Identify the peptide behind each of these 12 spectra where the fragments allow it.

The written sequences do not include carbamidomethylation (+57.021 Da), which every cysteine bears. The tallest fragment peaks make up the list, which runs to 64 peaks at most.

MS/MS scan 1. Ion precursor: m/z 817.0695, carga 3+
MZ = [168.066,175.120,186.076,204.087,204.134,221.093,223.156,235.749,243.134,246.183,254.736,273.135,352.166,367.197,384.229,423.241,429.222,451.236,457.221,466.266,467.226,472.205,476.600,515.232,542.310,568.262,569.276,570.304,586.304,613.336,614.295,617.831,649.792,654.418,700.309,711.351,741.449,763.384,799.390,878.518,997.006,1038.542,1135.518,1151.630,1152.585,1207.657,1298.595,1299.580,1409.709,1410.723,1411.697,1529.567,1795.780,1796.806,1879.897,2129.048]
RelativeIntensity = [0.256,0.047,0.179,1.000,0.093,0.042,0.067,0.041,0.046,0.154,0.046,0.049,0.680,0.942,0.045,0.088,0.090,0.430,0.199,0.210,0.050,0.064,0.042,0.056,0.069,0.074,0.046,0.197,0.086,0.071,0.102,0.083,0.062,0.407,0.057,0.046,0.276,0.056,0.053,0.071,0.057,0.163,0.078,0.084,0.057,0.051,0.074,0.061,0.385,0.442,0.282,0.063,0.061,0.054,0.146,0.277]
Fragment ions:
  246.183 y2
  654.418 y6
  741.449 y7
  878.518 y8
  1038.542 y9
  1151.630 y10
  1879.897 y16
  997.006 y17(2+)
  221.093 b2
  457.221 b4
  570.304 b5
  1135.518 b10
  568.262 b10(2+)
  1298.595 b11
  649.792 b11(2+)
  1795.780 b15
  429.222 a4
  542.310 a5
Rank 1: YGVHISNNSYYLCHSPPTIVK
Match confidence: 0.99
Calculated mass: 2448.1896 Da; Backbone bonds with an ion: 10 of 20; Species: Nematostella vectensis; Order not fixed by the main ion series: Y1-G2, V3-H4, S6-Y10, P16-I19, V20-K21

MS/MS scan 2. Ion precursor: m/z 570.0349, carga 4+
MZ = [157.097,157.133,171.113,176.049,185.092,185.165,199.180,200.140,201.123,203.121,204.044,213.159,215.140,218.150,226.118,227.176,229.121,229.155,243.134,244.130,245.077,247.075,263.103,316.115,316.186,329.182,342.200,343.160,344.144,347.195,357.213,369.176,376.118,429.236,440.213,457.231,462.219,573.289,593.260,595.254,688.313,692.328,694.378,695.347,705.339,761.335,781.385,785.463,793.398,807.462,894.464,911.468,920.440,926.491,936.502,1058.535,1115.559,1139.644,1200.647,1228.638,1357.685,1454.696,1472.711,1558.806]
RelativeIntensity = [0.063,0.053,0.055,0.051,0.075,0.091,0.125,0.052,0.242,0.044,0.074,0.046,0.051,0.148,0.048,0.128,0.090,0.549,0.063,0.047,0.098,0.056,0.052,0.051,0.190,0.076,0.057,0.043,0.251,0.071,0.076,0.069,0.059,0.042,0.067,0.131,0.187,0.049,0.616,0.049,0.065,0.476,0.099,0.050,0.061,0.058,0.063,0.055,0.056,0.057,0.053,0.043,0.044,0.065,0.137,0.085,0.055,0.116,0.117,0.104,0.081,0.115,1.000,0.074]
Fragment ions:
  218.150 y2
  347.195 y3
  462.219 y4
  593.260 y5
  692.328 y6
  920.440 y8
  244.130 b2
  357.213 b3
  573.289 b5
  688.313 b6
  1058.535 b9
  1115.559 b10
  1228.638 b11
  1357.685 b12
  1472.711 b13
  793.398 b14(2+)
  200.140 y2-H2O
  201.123 y2-NH3
  329.182 y3-H2O
  226.118 b2-H2O
  1454.696 b13-H2O
  1200.647 a11
  171.113 int GL
  185.165 int IV-CO
  213.159 int IV
  215.140 int LE-CO
  243.134 int LE
  245.077 int ED
  247.075 int MD
  316.115 int DEA
  376.118 int MDE
  457.231 int EDIV
Rank 1: KDLSEDKLEGLEDIVMDEAK
Match confidence: 0.99
Calculated mass: 2276.1094 Da; Backbone bonds with an ion: 14 of 19; Species: Nematostella vectensis; Order not fixed by the main ion series: K1-D2, S4-E5, K7-E9, A19-K20

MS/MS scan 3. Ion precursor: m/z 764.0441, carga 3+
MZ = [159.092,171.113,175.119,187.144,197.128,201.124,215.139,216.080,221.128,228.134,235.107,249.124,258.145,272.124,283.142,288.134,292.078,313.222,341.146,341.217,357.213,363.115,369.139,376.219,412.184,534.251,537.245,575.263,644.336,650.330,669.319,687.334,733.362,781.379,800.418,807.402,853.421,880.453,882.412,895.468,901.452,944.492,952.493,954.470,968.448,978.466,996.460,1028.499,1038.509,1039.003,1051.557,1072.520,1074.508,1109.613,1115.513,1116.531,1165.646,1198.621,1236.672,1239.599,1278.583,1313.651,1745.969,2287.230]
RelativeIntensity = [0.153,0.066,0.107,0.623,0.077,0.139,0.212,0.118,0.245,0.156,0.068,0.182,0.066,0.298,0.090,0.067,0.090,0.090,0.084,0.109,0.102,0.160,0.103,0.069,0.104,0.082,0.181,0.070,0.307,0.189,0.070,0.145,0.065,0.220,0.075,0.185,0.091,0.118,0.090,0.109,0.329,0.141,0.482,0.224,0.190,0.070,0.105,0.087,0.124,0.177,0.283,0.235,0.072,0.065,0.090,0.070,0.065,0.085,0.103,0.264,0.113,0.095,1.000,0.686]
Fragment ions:
  895.468 y7
  952.493 y8
  1051.557 y9
  1198.621 y10
  1313.651 y11
  1038.509 y19(2+)
  215.139 b2
  1072.520 b20(2+)
  781.379 y6-NH3
  197.128 b2-H2O
  1074.508 b11-H2O
  187.144 a2
  1039.003 y19(2+)+i
Rank 1: TITSTSGESLDFVGPFDNKFK
Match confidence: 0.90
Calculated mass: 2289.1165 Da; Backbone bonds with an ion: 7 of 20; Species: Nematostella vectensis; Order not fixed by the main ion series: T1-I2, T3-L10, P15-F20

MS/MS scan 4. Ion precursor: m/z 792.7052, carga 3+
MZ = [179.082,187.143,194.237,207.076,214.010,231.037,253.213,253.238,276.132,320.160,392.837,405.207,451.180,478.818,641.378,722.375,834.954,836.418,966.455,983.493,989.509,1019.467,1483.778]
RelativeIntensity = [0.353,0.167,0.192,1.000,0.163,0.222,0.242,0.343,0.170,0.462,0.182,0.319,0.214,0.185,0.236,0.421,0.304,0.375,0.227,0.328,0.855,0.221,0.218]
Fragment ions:
  405.207 y4
  722.375 y7
  836.418 y8
  983.493 y9
  966.455 y9-NH3
  187.143 a2
  451.180 int TYAD
Rank 1: ITYADIDFFCFFNGFINSGK
Match confidence: 0.60

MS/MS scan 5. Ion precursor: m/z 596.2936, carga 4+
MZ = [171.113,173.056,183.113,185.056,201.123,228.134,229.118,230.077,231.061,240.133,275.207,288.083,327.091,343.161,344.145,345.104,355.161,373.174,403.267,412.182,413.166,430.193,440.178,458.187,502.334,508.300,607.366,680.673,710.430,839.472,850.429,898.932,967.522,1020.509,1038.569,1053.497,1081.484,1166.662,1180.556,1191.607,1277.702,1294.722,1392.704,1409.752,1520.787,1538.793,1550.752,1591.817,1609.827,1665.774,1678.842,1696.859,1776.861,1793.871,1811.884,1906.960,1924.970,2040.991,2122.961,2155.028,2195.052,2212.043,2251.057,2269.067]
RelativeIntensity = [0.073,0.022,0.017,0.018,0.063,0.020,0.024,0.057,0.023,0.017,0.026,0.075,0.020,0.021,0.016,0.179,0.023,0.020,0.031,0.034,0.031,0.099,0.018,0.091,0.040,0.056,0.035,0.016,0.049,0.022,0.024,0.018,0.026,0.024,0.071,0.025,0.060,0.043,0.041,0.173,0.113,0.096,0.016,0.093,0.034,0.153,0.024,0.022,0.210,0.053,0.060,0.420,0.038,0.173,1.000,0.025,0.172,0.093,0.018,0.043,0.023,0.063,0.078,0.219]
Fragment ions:
  275.207 y2
  403.267 y3
  502.334 y4
  710.430 y6
  839.472 y7
  967.522 y8
  1038.569 y9
  1166.662 y10
  1294.722 y11
  1409.752 y12
  1538.793 y13
  1609.827 y14
  1696.859 y15
  1811.884 y16
  1924.970 y17
  1020.509 y18(2+)
  680.673 y18(3+)
  2155.028 y19
  2212.043 y20
  2269.067 y21
  171.113 b2
  228.134 b3
  343.161 b4
  458.187 b5
  1277.702 y11-NH3
  1520.787 y13-H2O
  1591.817 y14-H2O
  1678.842 y15-H2O
  1793.871 y16-H2O
  1906.960 y17-H2O
  2251.057 y21-H2O
  440.178 b5-H2O
  430.193 a5
  173.056 int GD
  201.123 int DI-CO
  229.118 int DI
  230.077 int GGD
  231.061 int DD
  288.083 int GDD
  344.145 int DDI
  345.104 int GGDD
Rank 1: IGGDDIDSAEDQKAQEAHVQKK
Match confidence: 0.99
Calculated mass: 2381.1459 Da; Backbone bonds with an ion: 19 of 21; Species: Nematostella vectensis; Order not fixed by the main ion series: A17-H18

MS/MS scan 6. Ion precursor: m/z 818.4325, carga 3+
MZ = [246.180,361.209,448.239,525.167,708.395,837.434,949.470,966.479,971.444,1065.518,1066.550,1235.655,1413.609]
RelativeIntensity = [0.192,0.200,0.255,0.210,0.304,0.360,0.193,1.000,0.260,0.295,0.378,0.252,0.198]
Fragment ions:
  246.180 y2
  361.209 y3
  448.239 y4
  708.395 y6
  837.434 y7
  966.479 y8
  1235.655 y11
  949.470 b9
Rank 1: FTSPSLTQSGLVGLVEEFISDVK
Match confidence: 0.90
Calculated mass: 2452.2737 Da; Backbone bonds with an ion: 8 of 22; Species: Nematostella vectensis; Order not fixed by the main ion series: F1-S9, G10-V12, G13-V15, F18-I19, V22-K23

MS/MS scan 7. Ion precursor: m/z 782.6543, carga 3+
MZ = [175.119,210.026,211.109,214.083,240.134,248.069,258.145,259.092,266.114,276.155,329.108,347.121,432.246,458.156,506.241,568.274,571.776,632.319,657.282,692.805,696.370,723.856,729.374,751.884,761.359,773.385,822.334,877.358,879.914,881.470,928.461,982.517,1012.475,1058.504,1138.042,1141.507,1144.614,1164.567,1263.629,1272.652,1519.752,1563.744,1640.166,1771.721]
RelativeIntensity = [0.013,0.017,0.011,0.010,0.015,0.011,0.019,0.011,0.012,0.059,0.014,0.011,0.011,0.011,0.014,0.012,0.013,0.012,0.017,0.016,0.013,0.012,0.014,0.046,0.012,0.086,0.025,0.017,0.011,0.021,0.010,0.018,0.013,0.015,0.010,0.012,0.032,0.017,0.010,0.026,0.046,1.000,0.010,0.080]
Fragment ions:
  276.155 y2
  432.246 y4
  632.319 y6
  1012.475 y9
  1141.507 y10
  657.282 y12(2+)
  692.805 y13(2+)
  1771.721 y16
  347.121 b4
  258.145 y2-H2O
  877.358 y16-H2O(2+)
  214.083 b3-H2O
  329.108 b4-H2O
  458.156 b5-H2O
Rank 1: SGSDEVEEEAGDEHENEAGVEK
Match confidence: 0.90
Calculated mass: 2344.9415 Da; Backbone bonds with an ion: 9 of 21; Species: Nematostella vectensis; Order not fixed by the main ion series: S1-D4, E5-V6, G11-D12, H14-N16, E17-A18, G19-V20, E21-K22

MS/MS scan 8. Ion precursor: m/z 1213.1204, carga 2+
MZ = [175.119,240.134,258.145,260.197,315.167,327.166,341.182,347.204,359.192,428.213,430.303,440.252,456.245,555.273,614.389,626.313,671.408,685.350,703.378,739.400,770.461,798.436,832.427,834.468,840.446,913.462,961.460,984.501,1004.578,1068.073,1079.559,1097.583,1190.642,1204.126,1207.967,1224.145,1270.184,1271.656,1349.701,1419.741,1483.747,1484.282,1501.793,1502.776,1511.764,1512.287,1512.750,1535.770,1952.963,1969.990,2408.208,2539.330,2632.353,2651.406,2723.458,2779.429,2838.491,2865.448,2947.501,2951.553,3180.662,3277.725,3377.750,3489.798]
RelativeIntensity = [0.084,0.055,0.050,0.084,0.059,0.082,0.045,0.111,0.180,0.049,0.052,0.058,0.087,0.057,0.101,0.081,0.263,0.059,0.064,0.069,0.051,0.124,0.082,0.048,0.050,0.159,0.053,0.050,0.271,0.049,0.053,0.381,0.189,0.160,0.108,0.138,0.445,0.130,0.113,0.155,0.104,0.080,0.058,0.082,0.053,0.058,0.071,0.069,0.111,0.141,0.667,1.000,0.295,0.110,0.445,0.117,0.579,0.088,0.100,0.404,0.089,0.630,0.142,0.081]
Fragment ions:
  175.119 y1
  347.204 y3
  703.378 y6
  832.427 y7
  961.460 y8
  1969.990 y18
  456.245 b4
  739.400 b7
  1952.963 y18-NH3
  834.468 b8-H2O
  1190.642 b11-NH3
Rank 1: [+42.0106]-VSLNPVSILNQGAEEERAETAR
Match confidence: 0.90
Calculated mass: 2424.2245 Da; Backbone bonds with an ion: 7 of 21; Species: Nematostella vectensis; Order not fixed by the main ion series: V1-N4, P5-S7, I8-E14, R17-E19, T20-A21

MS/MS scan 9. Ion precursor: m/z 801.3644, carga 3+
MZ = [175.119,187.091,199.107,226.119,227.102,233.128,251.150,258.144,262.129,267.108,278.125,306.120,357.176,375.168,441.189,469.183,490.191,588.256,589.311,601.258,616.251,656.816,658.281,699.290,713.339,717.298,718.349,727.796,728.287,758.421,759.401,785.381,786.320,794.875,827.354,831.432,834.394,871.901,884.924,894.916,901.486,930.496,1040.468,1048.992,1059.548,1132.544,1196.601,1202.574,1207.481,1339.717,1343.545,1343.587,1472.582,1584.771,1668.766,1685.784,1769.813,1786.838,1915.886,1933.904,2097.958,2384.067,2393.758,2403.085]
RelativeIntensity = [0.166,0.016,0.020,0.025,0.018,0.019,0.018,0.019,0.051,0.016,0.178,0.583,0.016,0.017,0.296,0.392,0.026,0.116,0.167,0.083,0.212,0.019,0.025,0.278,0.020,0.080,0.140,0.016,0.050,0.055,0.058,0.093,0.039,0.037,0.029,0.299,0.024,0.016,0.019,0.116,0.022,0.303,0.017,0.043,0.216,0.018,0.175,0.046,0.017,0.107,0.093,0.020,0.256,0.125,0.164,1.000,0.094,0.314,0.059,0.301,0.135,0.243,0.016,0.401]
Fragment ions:
  175.119 y1
  589.311 y5
  718.349 y6
  831.432 y7
  930.496 y8
  1059.548 y9
  1196.601 y10
  713.339 y12(2+)
  794.875 y13(2+)
  1685.784 y14
  1786.838 y15
  1933.904 y16
  1048.992 y17(2+)
  306.120 b3
  469.183 b4
  616.251 b5
  717.298 b6
  1343.545 b11
  1472.582 b12
  1668.766 y14-NH3
  834.394 y14-H2O(2+)
  1769.813 y15-NH3
  884.924 y15-H2O(2+)
  1915.886 y16-H2O
  1040.468 y17-NH3(2+)
  699.290 b6-H2O
  727.796 b12-H2O(2+)
  728.287 b12-NH3(2+)
  278.125 a3
  441.189 a4
  588.256 a5
  199.107 int TP
  267.108 int HE
  375.168 int PYN
  490.191 int PYND
Rank 1: [-17.0265]-QGHYFTPYNDHEVLEGNKDR
Match confidence: 0.99
Calculated mass: 2401.0723 Da; Backbone bonds with an ion: 13 of 19; Species: Nematostella vectensis; Order not fixed by the main ion series: Q1-H3, N9-D10, G16-D19

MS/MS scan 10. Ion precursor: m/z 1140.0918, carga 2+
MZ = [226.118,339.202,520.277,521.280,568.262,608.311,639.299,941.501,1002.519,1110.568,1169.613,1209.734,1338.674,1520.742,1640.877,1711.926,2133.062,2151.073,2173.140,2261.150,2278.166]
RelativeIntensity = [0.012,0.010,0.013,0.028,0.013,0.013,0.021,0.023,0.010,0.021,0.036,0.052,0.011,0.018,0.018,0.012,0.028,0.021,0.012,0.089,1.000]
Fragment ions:
  568.262 y4
  639.299 y5
  1110.568 y9
  1338.674 y11
  941.501 b8
  1169.613 b10
  1640.877 b14
  1711.926 b15
  1002.519 b17(2+)
  2133.062 b18
Rank 1: RINLLSEDLDKTLEAYEEK
Match confidence: 0.90
Calculated mass: 2278.1693 Da; Backbone bonds with an ion: 6 of 18; Species: Nematostella vectensis; Order not fixed by the main ion series: R1-D8, L9-D10, K11-E14, Y16-E17

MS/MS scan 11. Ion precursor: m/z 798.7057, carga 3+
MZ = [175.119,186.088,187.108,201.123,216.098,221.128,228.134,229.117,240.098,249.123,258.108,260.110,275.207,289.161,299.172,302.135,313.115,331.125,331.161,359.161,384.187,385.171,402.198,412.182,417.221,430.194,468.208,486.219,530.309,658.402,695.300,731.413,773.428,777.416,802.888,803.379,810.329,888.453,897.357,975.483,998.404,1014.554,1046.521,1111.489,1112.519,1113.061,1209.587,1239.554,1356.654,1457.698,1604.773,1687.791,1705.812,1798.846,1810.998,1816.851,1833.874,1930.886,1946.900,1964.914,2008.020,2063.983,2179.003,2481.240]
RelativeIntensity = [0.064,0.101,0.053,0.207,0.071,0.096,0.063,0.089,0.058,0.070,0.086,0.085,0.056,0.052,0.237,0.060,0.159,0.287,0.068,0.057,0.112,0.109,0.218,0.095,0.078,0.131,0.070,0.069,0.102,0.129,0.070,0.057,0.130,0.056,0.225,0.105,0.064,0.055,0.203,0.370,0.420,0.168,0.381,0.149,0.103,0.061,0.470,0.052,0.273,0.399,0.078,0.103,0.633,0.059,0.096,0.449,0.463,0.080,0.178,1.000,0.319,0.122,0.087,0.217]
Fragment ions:
  175.119 y1
  289.161 y2
  417.221 y3
  530.309 y4
  658.402 y5
  773.428 y6
  888.453 y7
  975.483 y8
  1046.521 y9
  1209.587 y10
  1356.654 y11
  1457.698 y12
  1604.773 y13
  802.888 y13(2+)
  1705.812 y14
  1833.874 y15
  1964.914 y16
  2063.983 y17
  2179.003 y18
  216.098 b3
  331.125 b4
  430.194 b5
  1687.791 y14-H2O
  1816.851 y15-NH3
  1946.900 y16-H2O
  313.115 b4-H2O
  412.182 b5-H2O
  402.198 a5
  221.128 int TF-CO
  249.123 int TF
  302.135 int SDV
Rank 1: AGSDVMQTFTFYASDDKLQNR
Match confidence: 0.99
Calculated mass: 2393.0958 Da; Backbone bonds with an ion: 18 of 20; Species: Nematostella vectensis; Order not fixed by the main ion series: A1-S3

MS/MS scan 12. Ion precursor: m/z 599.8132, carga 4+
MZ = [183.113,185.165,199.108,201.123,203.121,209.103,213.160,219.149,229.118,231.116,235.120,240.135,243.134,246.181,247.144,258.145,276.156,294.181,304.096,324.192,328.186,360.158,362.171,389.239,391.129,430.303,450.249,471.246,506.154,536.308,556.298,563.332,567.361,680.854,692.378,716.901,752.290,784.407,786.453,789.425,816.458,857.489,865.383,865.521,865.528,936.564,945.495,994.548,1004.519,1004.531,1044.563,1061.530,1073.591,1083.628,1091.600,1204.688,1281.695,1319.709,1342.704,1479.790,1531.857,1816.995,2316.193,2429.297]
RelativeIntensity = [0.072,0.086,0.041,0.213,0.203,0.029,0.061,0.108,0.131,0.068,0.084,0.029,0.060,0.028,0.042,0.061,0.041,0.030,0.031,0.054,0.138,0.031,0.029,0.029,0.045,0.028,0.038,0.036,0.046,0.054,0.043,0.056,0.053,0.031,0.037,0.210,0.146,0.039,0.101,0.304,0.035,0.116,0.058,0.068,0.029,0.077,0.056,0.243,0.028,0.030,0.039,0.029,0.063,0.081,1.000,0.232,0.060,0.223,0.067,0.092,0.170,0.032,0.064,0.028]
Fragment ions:
  276.156 y2
  389.239 y3
  536.308 y4
  786.453 y6
  857.489 y7
  994.548 y8
  1091.600 y9
  1204.688 y10
  1319.709 y11
  716.901 y12(2+)
  1531.857 y13
  1816.995 y16
  247.144 b2
  362.171 b3
  752.290 b7
  865.383 b8
  258.145 y2-H2O
  1073.591 y9-H2O
  219.149 a2
  185.165 int IV-CO
  201.123 int DI-CO
  209.103 int HA
  213.160 int IV
  229.118 int DI
  235.120 int PH
  243.134 int LE
  304.096 int MGD
  328.186 int DIV
  391.129 int DSMG
  556.298 int PHAHI
Rank 1: VFDSMGDIVLDIPHAHIFLEK
Match confidence: 0.99
Calculated mass: 2395.2246 Da; Backbone bonds with an ion: 15 of 20; Species: Nematostella vectensis; Order not fixed by the main ion series: V1-F2, S4-M5, G6-D7, H16-I17, E20-K21

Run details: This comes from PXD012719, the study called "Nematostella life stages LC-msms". Derived from Nematostella vectensis. Proteins were digested with trypsin. Spectrometer: Q Exactive. Multiply charged fragments may be listed at their singly charged m/z, since the data were charge-deconvoluted.